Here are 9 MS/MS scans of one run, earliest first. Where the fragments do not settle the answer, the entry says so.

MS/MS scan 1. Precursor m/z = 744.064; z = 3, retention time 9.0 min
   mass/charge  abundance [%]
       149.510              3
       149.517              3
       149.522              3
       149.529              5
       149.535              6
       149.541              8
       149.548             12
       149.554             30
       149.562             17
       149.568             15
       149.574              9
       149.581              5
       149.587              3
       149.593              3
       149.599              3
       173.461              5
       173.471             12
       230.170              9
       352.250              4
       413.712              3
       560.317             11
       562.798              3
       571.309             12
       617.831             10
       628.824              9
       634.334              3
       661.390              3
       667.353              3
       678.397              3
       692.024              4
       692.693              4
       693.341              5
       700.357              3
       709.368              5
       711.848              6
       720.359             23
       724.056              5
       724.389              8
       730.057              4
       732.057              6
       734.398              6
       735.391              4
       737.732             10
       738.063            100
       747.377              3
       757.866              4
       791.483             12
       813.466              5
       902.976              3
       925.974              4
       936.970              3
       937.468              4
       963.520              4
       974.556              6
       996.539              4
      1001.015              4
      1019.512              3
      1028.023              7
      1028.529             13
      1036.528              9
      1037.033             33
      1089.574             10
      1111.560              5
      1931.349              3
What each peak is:
230.170  tag ion
560.317  y9^2
628.824  y10^2
634.334  b6^2
678.397  y5
693.341  y11^2
711.848  b8-NH3^2
720.359  b8^2
738.063  prec-H2O^3
757.866  y12^2
791.483  y6
963.520  y8
974.556  b4
1111.560  b5
Possible sequences: {"[TMT6plex]-K[TMT6plex]EEEDRGDISGSAK[TMT6plex] and a sodium ion in place of a proton (+21.982 Da), position not fixed by the fragments": "highly likely, 90%"}
Organism: Chaetomium thermophilum
Precursor neutral mass: 2229.170 Da

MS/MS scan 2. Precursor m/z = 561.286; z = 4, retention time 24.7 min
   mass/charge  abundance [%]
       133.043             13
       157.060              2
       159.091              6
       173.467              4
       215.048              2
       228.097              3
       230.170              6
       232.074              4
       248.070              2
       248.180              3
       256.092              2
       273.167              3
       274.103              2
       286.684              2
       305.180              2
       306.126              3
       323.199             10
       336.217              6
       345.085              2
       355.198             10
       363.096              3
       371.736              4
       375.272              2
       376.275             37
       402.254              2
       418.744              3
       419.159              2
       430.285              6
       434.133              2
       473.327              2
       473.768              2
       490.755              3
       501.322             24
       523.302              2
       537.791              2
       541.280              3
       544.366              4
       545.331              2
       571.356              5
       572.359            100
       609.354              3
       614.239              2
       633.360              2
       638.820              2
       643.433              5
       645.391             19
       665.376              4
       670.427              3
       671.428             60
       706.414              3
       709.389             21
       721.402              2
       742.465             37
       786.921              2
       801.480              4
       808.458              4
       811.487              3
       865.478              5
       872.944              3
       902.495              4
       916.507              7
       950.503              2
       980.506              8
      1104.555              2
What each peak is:
133.043  immonium C(cam)
159.091  immonium W
230.170  tag ion
232.074  AC[Carbamidomethyl] internal
248.070  C[Carbamidomethyl]S internal
256.092  DGT-H2O internal
273.167  y2-NH3^2
274.103  DGT internal
323.199  y3-CH4SO^2
345.085  C[Carbamidomethyl]SD-H2O internal
355.198  y3^2
363.096  C[Carbamidomethyl]SD internal
376.275  y1
419.159  N[Deamidated]GVM[Oxidation] internal
430.285  b2
434.133  AC[Carbamidomethyl]SD internal
473.327  a3
490.755  y6^2
501.322  b3
541.280  y7^2
544.366  a4
545.331  y2-NH3
572.359  b4
643.433  a5
645.391  y3-CH4SO
671.428  b5
709.389  y3
742.465  b6
801.480  y5-CH4SO
808.458  y4
865.478  y5
902.495  b7
916.507  y6-CH4SO
980.506  y6
1104.555  b9
Possible sequences: {"[TMT6plex]-SLAAVAC[Carbamidomethyl]SDGTN[Deamidated]GVM[Oxidation]WK[TMT6plex]": "almost certain, 98%"}
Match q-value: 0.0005
Organism: Chaetomium thermophilum
Precursor neutral mass: 2241.115 Da

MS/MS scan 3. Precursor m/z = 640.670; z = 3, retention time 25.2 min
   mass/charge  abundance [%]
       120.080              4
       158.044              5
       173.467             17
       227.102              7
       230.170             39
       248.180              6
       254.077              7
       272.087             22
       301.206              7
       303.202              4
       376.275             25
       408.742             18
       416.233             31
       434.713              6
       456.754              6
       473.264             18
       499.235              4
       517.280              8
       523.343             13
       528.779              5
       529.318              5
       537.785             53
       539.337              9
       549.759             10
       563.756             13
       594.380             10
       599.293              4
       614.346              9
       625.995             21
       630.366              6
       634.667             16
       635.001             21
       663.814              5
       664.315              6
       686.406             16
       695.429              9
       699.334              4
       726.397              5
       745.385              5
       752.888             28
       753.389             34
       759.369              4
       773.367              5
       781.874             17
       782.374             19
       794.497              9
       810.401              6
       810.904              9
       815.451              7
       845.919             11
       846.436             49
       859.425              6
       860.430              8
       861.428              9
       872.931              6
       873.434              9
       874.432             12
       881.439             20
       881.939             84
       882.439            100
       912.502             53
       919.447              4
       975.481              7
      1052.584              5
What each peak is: -
Possible sequences: unidentified
Precursor neutral mass: 1918.988 Da

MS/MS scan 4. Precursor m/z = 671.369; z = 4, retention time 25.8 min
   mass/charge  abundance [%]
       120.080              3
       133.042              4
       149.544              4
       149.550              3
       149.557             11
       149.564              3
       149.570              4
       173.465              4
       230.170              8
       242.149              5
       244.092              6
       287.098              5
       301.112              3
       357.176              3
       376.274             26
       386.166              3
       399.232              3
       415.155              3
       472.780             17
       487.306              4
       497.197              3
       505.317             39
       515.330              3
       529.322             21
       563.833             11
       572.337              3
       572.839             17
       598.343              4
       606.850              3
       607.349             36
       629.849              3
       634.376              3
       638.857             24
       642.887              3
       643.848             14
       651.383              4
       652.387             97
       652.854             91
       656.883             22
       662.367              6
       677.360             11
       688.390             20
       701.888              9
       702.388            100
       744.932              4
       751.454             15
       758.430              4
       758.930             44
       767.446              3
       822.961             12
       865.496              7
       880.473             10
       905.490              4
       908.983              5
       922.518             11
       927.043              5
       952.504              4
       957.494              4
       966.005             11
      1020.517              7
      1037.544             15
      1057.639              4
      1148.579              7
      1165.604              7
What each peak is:
120.080  immonium F
133.042  immonium C(cam)
230.170  tag ion
242.149  LQ internal
244.092  QD internal
287.098  DGN internal
301.112  QDG internal
357.176  LQD internal
376.274  y1
386.166  DGNV internal
415.155  QDGN internal
472.780  b6^2
487.306  y2-H2O
505.317  y2
529.322  b7^2
563.833  b8-H2O^2
572.839  b8^2
634.376  y3-H2O
643.848  b9-H2O^2
652.387  y3
652.854  b9^2
702.388  b10^2
751.454  y4
758.930  b11^2
822.961  b12^2
865.496  y5
880.473  b13^2
905.490  y6-NH3
908.983  b14^2
922.518  y6
957.494  b15-NH3^2
966.005  b15^2
1020.517  y7-NH3
1037.544  y7
1057.639  b7
1148.579  y8-NH3
1165.604  y8
Possible sequences: {"[TMT6plex]-K[TMT6plex]EGGGGISC[Carbamidomethyl]VLQDGNVFEK[TMT6plex] with an M+1 precursor": "almost certain, 99%"}
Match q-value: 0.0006
Organism: Chaetomium thermophilum
Precursor neutral mass: 2681.447 Da (M+1 peak)

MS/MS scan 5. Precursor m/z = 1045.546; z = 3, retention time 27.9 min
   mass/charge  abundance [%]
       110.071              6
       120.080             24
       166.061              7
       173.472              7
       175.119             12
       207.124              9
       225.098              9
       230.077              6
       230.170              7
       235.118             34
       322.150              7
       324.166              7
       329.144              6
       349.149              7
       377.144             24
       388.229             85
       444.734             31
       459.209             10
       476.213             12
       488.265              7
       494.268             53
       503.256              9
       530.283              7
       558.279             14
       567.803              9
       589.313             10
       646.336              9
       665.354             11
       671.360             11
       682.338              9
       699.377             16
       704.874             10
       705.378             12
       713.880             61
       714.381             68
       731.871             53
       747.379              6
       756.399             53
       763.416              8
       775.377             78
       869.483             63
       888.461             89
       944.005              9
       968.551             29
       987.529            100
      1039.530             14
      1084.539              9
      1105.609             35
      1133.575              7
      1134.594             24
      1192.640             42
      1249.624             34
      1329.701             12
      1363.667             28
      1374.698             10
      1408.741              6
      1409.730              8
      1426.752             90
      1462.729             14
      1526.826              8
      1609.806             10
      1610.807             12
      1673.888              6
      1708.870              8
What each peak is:
110.071  immonium H
120.080  immonium F
175.119  y1
207.124  PH-CO internal
225.098  HS internal
230.077  DN internal
230.170  tag ion
235.118  PH internal
322.150  PHS internal
324.166  SHV internal
329.144  DNV internal
377.144  FDN internal
388.229  y4
459.209  PHSH internal
476.213  VFDN internal
488.265  b3
503.256  y5
558.279  PHSHV internal
589.313  b4
646.336  b5
665.354  y13^2
671.360  PHSHVL internal
699.377  y7
704.874  y14-H2O^2
705.378  y14-H2O^2 M+1
713.880  y14^2
714.381  y14^2 M+1
747.379  a6
756.399  y8
763.416  y15^2
775.377  b6
869.483  y9
888.461  b7
968.551  y10
987.529  b8
1105.609  y11
1133.575  b19^2
1134.594  b9
1192.640  y12
1249.624  b10
1329.701  y13
1363.667  b11
1408.741  y14-H2O
1409.730  y14-NH3
1426.752  y14
1462.729  b12
1609.806  b13
1610.807  b13 M+1
1708.870  b14
Possible sequences: {"[TMT6plex]-GSNTGELVFDNVFVPHSHVLGPVN[Deamidated]GGVR": "almost certain, 99%"}
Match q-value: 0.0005
Organism: Chaetomium thermophilum
Precursor neutral mass: 3133.616 Da

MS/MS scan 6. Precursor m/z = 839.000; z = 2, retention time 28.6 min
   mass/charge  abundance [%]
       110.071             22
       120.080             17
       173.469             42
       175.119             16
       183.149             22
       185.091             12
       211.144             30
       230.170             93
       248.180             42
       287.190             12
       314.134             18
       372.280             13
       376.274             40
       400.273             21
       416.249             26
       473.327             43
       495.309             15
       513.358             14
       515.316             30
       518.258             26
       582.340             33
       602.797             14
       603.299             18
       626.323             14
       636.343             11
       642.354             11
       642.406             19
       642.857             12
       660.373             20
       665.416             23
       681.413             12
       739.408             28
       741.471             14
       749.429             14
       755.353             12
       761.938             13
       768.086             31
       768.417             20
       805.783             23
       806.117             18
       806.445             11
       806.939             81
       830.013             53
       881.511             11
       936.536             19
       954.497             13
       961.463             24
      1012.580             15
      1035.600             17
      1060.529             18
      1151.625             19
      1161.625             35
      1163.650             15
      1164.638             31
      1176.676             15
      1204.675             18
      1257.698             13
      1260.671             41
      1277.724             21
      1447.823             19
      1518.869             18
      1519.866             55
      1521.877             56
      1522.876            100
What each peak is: -
Possible sequences: no peptide assigned
Precursor neutral mass: 1675.985 Da

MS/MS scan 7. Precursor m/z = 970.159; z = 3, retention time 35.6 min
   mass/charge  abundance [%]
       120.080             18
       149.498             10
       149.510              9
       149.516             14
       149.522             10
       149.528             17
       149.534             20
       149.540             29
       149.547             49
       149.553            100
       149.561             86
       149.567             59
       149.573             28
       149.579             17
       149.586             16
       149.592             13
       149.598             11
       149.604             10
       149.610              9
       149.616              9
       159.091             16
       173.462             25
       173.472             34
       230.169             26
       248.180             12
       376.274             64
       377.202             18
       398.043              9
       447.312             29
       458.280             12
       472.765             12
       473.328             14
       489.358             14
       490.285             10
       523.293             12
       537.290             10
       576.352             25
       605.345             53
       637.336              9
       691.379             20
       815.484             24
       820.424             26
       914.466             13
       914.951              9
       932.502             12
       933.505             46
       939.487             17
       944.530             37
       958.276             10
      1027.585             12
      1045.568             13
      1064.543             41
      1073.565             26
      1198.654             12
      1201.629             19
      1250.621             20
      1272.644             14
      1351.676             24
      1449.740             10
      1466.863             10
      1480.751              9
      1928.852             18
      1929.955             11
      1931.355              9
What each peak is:
120.080  immonium F
159.091  immonium W
230.169  tag ion
376.274  y1
447.312  y2
458.280  b2
576.352  y3
605.345  b3
691.379  y4
815.484  b5
820.424  y5
933.505  y6
944.530  b6
1045.568  a7
1064.543  y7
1073.565  b7
1201.629  b8
1250.621  y8
1351.676  y9
Possible sequences: {"[TMT6plex]-EVFPLEEQAN[Deamidated]GLTWMLEDEAK[TMT6plex]": "highly likely, 85%"}
Organism: Chaetomium thermophilum
Precursor neutral mass: 2907.455 Da

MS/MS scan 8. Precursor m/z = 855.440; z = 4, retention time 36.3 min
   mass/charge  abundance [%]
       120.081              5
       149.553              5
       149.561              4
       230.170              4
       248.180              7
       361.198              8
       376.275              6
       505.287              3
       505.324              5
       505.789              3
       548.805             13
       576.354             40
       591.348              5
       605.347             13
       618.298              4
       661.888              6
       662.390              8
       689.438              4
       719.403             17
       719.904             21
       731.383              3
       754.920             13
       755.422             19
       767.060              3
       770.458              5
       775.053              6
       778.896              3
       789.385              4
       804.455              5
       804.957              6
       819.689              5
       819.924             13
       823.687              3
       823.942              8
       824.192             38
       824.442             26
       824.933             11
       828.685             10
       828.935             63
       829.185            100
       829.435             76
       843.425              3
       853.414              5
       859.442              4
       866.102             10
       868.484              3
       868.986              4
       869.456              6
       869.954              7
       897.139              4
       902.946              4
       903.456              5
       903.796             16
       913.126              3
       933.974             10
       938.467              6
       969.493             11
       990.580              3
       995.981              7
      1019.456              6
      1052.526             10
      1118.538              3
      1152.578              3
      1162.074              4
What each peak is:
120.081  immonium F
230.170  tag ion
361.198  y2
618.298  y5
731.383  y6
819.924  b13^2
859.442  y7
869.456  b14^2
869.954  b14^2 M+1
933.974  b15^2
969.493  b16^2
1118.538  y9
Possible sequences: {"[TMT6plex]-TIEAPVFHVNADDVEAVNFVC[Carbamidomethyl]QLAADWR with an M+3 precursor": "more likely than not, 75%"}
Precursor neutral mass: 3417.731 Da (M+3 peak)

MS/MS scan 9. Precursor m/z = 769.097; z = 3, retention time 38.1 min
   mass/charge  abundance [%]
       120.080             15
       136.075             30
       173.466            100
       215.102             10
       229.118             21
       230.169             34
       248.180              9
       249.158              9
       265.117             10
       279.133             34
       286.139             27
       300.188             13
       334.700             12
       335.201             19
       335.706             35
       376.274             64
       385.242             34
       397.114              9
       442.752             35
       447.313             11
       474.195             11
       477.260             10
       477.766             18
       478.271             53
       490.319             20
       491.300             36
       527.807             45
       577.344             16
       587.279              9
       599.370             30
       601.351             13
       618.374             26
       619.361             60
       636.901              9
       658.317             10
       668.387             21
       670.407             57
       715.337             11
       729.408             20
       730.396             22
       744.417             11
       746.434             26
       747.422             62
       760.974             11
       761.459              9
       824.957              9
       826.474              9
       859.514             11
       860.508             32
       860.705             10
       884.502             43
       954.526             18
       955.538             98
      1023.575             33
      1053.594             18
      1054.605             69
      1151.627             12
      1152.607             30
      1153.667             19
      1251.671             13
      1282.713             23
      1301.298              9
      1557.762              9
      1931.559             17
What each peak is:
136.075  immonium Y
215.102  VD internal
229.118  VE internal
230.169  tag ion
286.139  AVD internal
376.274  y1
491.300  y2
599.370  b4
601.351  y3-H2O
619.361  y3
670.407  b5
729.408  y4-H2O
730.396  y4-NH3
747.422  y4
860.508  y5
884.502  b7
955.538  b8
1023.575  y6
1054.605  b9
1152.607  y7
1153.667  b10
1251.671  y8
1282.713  b11
Possible sequences: {"[TMT6plex]-GIQAAVDAVVEYLQQN[Deamidated]K[TMT6plex]": "highly likely, 85%", "[TMT6plex]-GIQAAVDAVVEYLQQ[Deamidated]NK[TMT6plex]": "less likely, 10%"}
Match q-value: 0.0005
Organism: Chaetomium thermophilum
Precursor neutral mass: 2304.269 Da

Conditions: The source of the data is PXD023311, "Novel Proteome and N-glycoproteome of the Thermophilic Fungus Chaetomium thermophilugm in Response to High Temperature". Source species: Thermochaetoides thermophila. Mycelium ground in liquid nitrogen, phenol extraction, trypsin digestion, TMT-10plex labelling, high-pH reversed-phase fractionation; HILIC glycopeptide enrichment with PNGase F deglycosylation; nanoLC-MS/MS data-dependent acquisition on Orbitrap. The sample: strain: CGMCC 3.17990; material: mycelium; medium: CCM medium; time: 3 days growth; temperature: 30, 50 and 55 °C mixed in one TMT set; fraction: 5. The proteins had been digested by trypsin. MS instrument: Q Exactive Plus | fragmentation: HCD.